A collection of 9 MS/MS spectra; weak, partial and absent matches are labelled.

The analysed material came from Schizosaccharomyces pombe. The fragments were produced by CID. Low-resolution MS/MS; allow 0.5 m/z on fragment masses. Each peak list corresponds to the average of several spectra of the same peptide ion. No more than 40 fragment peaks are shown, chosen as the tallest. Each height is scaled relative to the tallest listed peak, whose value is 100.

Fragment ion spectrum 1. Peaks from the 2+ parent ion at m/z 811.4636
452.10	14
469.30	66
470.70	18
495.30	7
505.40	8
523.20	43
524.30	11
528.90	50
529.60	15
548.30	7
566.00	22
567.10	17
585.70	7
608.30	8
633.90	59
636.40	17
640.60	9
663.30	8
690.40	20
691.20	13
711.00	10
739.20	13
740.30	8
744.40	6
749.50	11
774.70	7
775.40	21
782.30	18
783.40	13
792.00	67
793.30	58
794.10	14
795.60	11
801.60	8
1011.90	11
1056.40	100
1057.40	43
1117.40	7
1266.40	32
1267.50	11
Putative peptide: EILPIPPLPFPSSSK (very high)
Fragment assignments:
| m/z | ion |
|---|---|
| 528.90 | y10 2+ |
| 548.30 | b5-H2O |
| 566.00 | b5 |
| 585.70 | y11 2+ |
| 633.90 | y12 2+ |
| 663.30 | b6 |
| 690.40 | y13 2+ |
| 1056.40 | y10 |
| 1057.40 | y10 isotope |
| 1117.40 | b10 |
| 1266.40 | y12 |
| 1267.50 | y12 isotope |

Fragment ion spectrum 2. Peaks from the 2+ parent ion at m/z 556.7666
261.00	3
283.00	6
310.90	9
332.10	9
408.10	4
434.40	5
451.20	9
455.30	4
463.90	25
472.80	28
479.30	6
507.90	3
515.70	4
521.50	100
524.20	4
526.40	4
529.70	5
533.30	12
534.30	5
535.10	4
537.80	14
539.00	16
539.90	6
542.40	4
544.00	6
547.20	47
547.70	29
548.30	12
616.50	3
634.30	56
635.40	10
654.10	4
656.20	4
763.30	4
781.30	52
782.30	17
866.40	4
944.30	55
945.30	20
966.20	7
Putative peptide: APYFTEQEK (very high)
Fragment assignments:
| m/z | ion |
|---|---|
| 332.10 | b3 |
| 451.20 | a4 |
| 463.90 | y7-H2O 2+ |
| 472.80 | y7 2+ |
| 479.30 | b4 |
| 521.50 | y8 2+ |
| 533.30 | y4 |
| 534.30 | y4 isotope |
| 547.70 | parent-H2O 2+ |
| 634.30 | y5 |
| 635.40 | y5 isotope |
| 763.30 | y6-H2O |
| 781.30 | y6 |
| 782.30 | y6 isotope |
| 944.30 | y7 |
| 945.30 | y7 isotope |
| 966.20 | b8 |

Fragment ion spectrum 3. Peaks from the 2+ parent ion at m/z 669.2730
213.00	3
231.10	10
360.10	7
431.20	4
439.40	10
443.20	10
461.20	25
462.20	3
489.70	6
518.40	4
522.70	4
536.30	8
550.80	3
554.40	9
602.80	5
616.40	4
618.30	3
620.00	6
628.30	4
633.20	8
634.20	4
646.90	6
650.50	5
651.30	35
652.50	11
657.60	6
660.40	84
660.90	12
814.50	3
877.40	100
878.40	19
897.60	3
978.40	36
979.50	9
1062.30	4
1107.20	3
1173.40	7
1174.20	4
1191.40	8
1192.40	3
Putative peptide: C(pyrocam)SDDPMPLYEK (very high)
Fragment assignments:
| m/z | ion |
|---|---|
| 213.00 | b2-H2O |
| 231.10 | b2 |
| 439.40 | y3 or y7 2+ |
| 443.20 | b4-H2O |
| 461.20 | b4 |
| 462.20 | b4 isotope |
| 554.40 | y9 2+ |
| 660.40 | parent-H2O 2+ |
| 877.40 | y7 |
| 878.40 | y7 isotope |
| 1062.30 | b9 |
| 1173.40 | b10-H2O |
| 1191.40 | b10 |
| 1192.40 | b10 isotope |

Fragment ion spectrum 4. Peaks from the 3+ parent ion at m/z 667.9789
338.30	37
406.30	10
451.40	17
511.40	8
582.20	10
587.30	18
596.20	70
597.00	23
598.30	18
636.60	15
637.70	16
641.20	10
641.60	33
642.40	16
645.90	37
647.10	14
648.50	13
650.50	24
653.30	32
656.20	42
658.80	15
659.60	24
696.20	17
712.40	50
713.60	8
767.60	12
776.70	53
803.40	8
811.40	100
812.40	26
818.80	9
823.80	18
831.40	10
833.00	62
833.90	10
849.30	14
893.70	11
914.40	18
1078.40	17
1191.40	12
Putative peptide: EC(cam)STEEIDNIVNFIYR (high)
Fragment assignments:
| m/z | ion |
|---|---|
| 338.30 | y2 |
| 406.30 | y6 2+ |
| 451.40 | y3 |
| 587.30 | b10-H2O 2+ |
| 596.20 | b10 2+ |
| 598.30 | y4 |
| 645.90 | b11 2+ |
| 712.40 | y5 |
| 713.60 | y5 isotope |
| 767.60 | b13-H2O 2+ |
| 776.70 | b13 2+ |
| 811.40 | y6 |
| 812.40 | y6 isotope |
| 831.40 | b7-H2O |
| 833.00 | b14 2+ |
| 849.30 | b7 |
| 914.40 | b15 2+ |
| 1078.40 | b9 |
| 1191.40 | b10 |

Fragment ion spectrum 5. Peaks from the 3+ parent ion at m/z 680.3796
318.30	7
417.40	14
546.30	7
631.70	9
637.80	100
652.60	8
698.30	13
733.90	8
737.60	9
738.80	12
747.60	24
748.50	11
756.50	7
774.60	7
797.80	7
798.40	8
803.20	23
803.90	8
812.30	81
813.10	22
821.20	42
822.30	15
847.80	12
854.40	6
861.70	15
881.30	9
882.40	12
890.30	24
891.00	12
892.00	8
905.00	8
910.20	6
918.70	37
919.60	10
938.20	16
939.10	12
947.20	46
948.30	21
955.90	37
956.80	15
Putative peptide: ELRPLQITSAREVEVGGGK (very high)
Fragment assignments:
| m/z | ion |
|---|---|
| 318.30 | y4 |
| 417.40 | y5 |
| 546.30 | y6 |
| 637.80 | y18 3+ |
| 698.30 | b12 2+ |
| 737.60 | b6 |
| 747.60 | b13 2+ |
| 756.50 | y8-H2O |
| 774.60 | y8 |
| 812.30 | b14 2+ |
| 821.20 | y16 2+ |
| 861.70 | b15 2+ |
| 890.30 | b16 2+ or y17-H2O 2+ |
| 918.70 | b17 2+ |
| 938.20 | b18-H2O 2+ |
| 947.20 | b18 2+ |
| 955.90 | y18 2+ |

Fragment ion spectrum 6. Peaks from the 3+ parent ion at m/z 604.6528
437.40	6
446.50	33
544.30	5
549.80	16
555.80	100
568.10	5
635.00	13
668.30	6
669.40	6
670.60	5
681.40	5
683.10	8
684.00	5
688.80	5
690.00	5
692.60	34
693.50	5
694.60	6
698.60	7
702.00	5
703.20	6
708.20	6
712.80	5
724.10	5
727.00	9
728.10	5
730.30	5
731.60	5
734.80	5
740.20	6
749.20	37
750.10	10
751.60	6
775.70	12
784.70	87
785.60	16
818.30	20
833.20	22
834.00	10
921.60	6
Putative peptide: FPALDTFEPRHIGPSK (high)
Fragment assignments:
| m/z | ion |
|---|---|
| 446.50 | y8 2+ |
| 544.30 | b5 |
| 555.80 | y15 3+ |
| 635.00 | y11 2+ |
| 692.60 | y12 2+ |
| 749.20 | y13 2+ |
| 775.70 | y14-H2O 2+ |
| 784.70 | y14 2+ |
| 833.20 | y15 2+ |
| 921.60 | b8 |

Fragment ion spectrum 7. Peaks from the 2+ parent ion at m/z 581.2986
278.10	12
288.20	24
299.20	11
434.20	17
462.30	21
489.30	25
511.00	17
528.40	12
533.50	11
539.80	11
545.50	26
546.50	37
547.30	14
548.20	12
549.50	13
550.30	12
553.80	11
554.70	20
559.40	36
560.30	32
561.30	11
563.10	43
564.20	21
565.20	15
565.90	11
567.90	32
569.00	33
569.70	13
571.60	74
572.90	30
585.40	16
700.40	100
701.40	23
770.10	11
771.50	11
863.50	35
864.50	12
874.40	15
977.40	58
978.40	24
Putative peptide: IANYDPAEIR (very high)
Fragment assignments:
| m/z | ion |
|---|---|
| 288.20 | y2 |
| 299.20 | b3 |
| 434.20 | a4 |
| 462.30 | b4 |
| 489.30 | y8 2+ |
| 585.40 | y5 |
| 700.40 | y6 |
| 701.40 | y6 isotope |
| 863.50 | y7 |
| 864.50 | y7 isotope |
| 874.40 | b8 |
| 977.40 | y8 |
| 978.40 | y8 isotope |

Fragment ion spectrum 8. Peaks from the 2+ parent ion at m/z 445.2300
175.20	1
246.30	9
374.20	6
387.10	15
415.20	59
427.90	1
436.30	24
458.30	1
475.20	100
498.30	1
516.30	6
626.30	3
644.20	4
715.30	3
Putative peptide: E(pyro)FGVTQAR (very high)
Fragment assignments:
| m/z | ion |
|---|---|
| 175.20 | y1 |
| 246.30 | y2 |
| 374.20 | y3 |
| 387.10 | a4 |
| 415.20 | b4 |
| 436.30 | parent-H2O 2+ |
| 475.20 | y4 |
| 498.30 | b5-H2O |
| 516.30 | b5 |
| 626.30 | b6-H2O |
| 644.20 | b6 |
| 715.30 | b7 |

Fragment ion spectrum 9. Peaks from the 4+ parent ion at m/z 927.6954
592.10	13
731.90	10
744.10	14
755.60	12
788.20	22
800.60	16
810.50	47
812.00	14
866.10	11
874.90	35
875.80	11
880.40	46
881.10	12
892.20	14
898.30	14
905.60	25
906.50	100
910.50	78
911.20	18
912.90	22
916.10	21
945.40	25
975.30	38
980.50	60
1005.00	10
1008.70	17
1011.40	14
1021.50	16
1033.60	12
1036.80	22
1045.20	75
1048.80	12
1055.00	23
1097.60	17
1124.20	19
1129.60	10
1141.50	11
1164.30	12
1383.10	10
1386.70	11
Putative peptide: DVEYPEHIDSYLLNAEAEPSDVNAVDYIIQSAK (low)
Fragment assignments:
| m/z | ion |
|---|---|
| 788.20 | b13 2+ |
| 810.50 | y15 2+ |
| 866.10 | y16-H2O 2+ |
| 874.90 | y16 2+ |
| 880.40 | b15 2+ |
| 910.50 | y17 2+ |
| 945.40 | b16 2+ |
| 975.30 | y18 2+ |
| 980.50 | b17 2+ |
| 1036.80 | y9 or b18-NH3 2+ |
| 1045.20 | b18 2+ |
| 1124.20 | y21 2+ |